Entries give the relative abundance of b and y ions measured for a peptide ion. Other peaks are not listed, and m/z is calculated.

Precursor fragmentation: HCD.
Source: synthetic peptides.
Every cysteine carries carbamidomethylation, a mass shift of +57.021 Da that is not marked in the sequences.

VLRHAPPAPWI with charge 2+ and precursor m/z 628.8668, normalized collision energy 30
132.10 3 y1
213.16 1 b2
318.18 10 y2
337.71 16 b6++
369.26 5 b3
386.23 4 b7++
415.23 55 y3
421.75 35 b8++
470.28 25 b9++
486.27 2 y4
506.32 4 b4
563.32 14 b10++
577.36 47 b5
583.32 4 y5
674.41 6 b6
680.38 42 y6
771.46 2 b7
842.50 100 b8

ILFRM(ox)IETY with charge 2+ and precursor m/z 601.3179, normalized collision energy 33
182.08 100 y1
227.18 38 b2
283.13 90 y2
339.19 12 b5++
395.74 4 b6++
412.17 2 y3
460.26 7 b7++
510.78 6 b8++
530.34 11 b4
677.38 28 b5
790.46 35 b6
919.51 99 b7
975.46 50 y7
1020.55 28 b8
1088.54 16 y8

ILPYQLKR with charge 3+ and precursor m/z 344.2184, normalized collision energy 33
175.12 100 y1
227.18 4 b2
303.21 15 y2
354.21 9 y5++
402.74 19 y6++
416.30 28 y3
544.36 62 y4
707.42 83 y5
804.47 4 y6

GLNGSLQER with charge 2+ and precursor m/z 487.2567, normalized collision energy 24
171.11 38 b2
175.12 7 y1
273.16 1 y4++
285.16 12 b3
304.16 14 y2
342.18 6 b4
345.18 2 y6++
402.20 49 y7++
429.21 2 b5
432.22 27 y3
458.75 3 y8++
542.29 1 b6
545.30 34 y4
632.34 30 y5
689.36 72 y6
803.40 100 y7

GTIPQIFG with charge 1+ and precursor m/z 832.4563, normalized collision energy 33
223.11 9 y2
336.19 9 y3
464.25 6 y4
497.27 15 b5
561.30 100 y5
610.36 9 b6
674.39 6 y6